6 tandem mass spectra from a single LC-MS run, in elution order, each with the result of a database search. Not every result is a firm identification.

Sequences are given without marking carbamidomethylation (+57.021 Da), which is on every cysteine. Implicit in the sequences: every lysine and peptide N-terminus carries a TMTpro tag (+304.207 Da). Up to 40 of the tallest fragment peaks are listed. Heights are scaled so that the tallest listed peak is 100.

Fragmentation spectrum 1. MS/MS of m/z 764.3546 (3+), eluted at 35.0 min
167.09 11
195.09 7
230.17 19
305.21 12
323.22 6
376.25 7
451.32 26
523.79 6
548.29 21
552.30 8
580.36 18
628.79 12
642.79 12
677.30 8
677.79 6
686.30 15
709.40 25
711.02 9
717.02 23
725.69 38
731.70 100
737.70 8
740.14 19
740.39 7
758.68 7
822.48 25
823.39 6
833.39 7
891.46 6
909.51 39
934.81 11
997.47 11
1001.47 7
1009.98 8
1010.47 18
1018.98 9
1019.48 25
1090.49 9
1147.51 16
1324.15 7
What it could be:
#1 AGDTS[Phospho]DQEGHSLEEK - fair, 80%
#2 AGDT[Phospho]SDQEGHSLEEK - speculative, 20%
Positional isomers that this scan does not fully resolve.
Protein's organism: Homo sapiens
Peak assignments for the leading candidate: 167.09 (int GH-CO); 195.09 (int GH); 305.21 (whole tag); 376.25 (b1); 451.32 (y1); 523.79 (y6^2); 548.29 (b3); 552.30 (y7^2); 580.36 (y2); 642.79 (b10-H3PO4^2); 686.30 (b11-H3PO4^2); 709.40 (y3); 731.70 (parent-H3PO4^3); 758.68 (parent-NH3^3); 822.48 (y4); 823.39 (y12-H3PO4^2); 833.39 (b6-H3PO4); 909.51 (y5); 1090.49 (b8-H3PO4); 1147.51 (b9-H3PO4)

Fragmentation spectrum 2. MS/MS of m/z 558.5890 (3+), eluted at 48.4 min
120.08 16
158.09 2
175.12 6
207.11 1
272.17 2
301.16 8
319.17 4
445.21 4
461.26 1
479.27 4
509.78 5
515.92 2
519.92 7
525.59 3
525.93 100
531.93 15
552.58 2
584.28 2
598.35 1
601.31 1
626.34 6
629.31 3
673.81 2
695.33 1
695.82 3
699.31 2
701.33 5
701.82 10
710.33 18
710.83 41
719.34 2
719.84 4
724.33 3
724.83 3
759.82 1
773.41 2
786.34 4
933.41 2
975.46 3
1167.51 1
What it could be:
#1 SSFFSDRGS[Phospho]GSR - firm, 98%
Theoretical neutral mass: 1672.7531 Da
Backbone bonds with an ion: 6 of 11
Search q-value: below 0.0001
Peak assignments: 120.08 (Imm-F); 158.09 (y1-NH3); 175.12 (y1); 301.16 (y3-H2O); 319.17 (y3); 445.21 (y5-H3PO4); 461.26 (b2-H2O); 479.27 (b2); 525.93 (parent-H3PO4^3); 552.58 (parent-H2O^3); 598.35 (a3); 601.31 (y6-H3PO4); 626.34 (b3); 629.31 (b9-H3PO4^2); 701.33 (b11-H3PO4^2); 773.41 (b4); 975.46 (b6)

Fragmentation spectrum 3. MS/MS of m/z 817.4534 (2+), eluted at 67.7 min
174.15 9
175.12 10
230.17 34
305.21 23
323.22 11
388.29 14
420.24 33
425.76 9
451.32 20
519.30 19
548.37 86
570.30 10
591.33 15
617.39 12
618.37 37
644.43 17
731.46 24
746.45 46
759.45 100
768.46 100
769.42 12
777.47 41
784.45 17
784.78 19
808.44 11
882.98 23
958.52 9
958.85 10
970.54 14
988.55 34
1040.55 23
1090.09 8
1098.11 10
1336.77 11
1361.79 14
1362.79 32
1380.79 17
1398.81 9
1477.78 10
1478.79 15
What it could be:
#1 DVVLSTS[Phospho]PK - good, 90%
Theoretical neutral mass: 1632.8985 Da
Backbone bonds with an ion: 6 of 8
Protein's organism: Homo sapiens
Peak assignments: 305.21 (whole tag); 420.24 (b1); 451.32 (y1); 519.30 (b2); 548.37 (y2); 617.39 (y3-H3PO4); 618.37 (b3); 731.46 (b4); 768.46 (parent-H3PO4^2); 808.44 (parent-H2O^2); 988.55 (b7-H3PO4)

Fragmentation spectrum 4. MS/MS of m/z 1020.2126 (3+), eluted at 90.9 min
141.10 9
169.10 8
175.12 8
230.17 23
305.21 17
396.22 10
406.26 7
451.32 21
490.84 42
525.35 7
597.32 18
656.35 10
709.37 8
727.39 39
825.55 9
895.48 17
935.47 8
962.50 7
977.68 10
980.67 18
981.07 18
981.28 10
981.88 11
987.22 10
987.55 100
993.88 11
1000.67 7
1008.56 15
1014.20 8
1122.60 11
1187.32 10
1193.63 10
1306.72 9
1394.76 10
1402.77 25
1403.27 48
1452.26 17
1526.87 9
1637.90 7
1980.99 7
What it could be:
#1 TYSAPAINAIQGGSFES[Phospho]PKK - firm, 98%
Theoretical neutral mass: 3057.6358 Da
Backbone bonds with an ion: 10 of 19
Protein's organism: Homo sapiens
Peak assignments: 141.10 (int AP-CO); 169.10 (int AP); 305.21 (whole tag); 396.22 (int PAIN); 406.26 (b1); 451.32 (y1); 490.84 (y3^2); 525.35 (y4-H3PO4^2); 656.35 (b3); 709.37 (b4-H2O); 727.39 (b4); 895.48 (b6); 980.67 (y3); 987.55 (parent-H3PO4^3); 1008.56 (b7); 1014.20 (parent-H2O^3); 1122.60 (b8); 1193.63 (b9); 1306.72 (b10); 1526.87 (y9-H3PO4); 1980.99 (b17-H3PO4)

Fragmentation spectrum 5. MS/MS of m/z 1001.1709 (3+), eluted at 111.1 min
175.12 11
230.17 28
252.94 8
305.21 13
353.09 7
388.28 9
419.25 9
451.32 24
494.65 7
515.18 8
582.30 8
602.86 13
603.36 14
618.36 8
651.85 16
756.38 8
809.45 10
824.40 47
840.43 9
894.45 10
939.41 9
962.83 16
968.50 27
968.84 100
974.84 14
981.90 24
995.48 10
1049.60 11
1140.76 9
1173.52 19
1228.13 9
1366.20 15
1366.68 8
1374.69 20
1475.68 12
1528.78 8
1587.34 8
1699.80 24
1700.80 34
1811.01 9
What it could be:
#1 NS[Phospho]NKGLPQSTISFDGIYANMR - good, 90%
Theoretical neutral mass: 3000.5026 Da
Backbone bonds with an ion: 5 of 20
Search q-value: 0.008
Protein's organism: Homo sapiens
Peak assignments: 175.12 (y1); 305.21 (whole tag); 419.25 (b1); 602.86 (b6-H3PO4^2); 603.36 (b6-H3PO4^2 isotope); 651.85 (b6^2); 809.45 (b10-H3PO4^2); 824.40 (y7); 968.50 (parent-H3PO4^3); 995.48 (parent-NH3^3); 1173.52 (y10); 1699.80 (y15); 1700.80 (y15 isotope)

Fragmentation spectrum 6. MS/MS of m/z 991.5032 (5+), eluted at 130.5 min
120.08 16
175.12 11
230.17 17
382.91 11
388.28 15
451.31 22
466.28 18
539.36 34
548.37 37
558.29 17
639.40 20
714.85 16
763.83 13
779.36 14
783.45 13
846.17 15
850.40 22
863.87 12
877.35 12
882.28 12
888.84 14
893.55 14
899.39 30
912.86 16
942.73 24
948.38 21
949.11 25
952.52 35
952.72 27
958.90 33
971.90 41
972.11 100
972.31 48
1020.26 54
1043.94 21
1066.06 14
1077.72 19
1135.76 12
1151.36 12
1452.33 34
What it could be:
#1 RLLEDS[Phospho]DS[Phospho]EDEAAPSPLQPALRPNPTAILDEAPKPK - good, 90%
Theoretical neutral mass: 4952.5395 Da
Backbone bonds with an ion: 11 of 35
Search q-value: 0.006
Protein's organism: Homo sapiens
Peak assignments: 451.31 (y1); 466.28 (b5^2); 539.36 (y4^2); 548.37 (y2); 558.29 (b7-H3PO4^2); 639.40 (y6^2); 763.83 (b10-H3PO4^2); 846.17 (y18^3); 863.87 (b12-H3PO4^2); 877.35 (b11^2); 888.84 (y19^3); 899.39 (b13-H3PO4^2); 912.86 (b12^2); 948.38 (b13^2); 958.90 (y21^3); 971.90 (parent-H3PO4^5); 1020.26 (y23^3); 1043.94 (y24^3); 1077.72 (y4)

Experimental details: Species in the dataset: Homo sapiens and Bos taurus. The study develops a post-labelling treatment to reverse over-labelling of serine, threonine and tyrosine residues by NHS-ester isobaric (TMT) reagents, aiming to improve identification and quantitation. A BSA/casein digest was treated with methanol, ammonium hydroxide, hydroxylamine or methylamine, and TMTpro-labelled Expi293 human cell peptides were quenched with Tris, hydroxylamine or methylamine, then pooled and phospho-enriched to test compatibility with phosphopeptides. Experimental condition: strain: Expi293; material: cell line tryptic peptides; treatment: pooled quench conditions; extract: phosphopeptide enriched (Zr IMAC); pooled channels: Tris, hydroxylamine, methylamine quench. Proteolysis: trypsin. Recorded with HCD fragmentation (instrument: Orbitrap Ascend).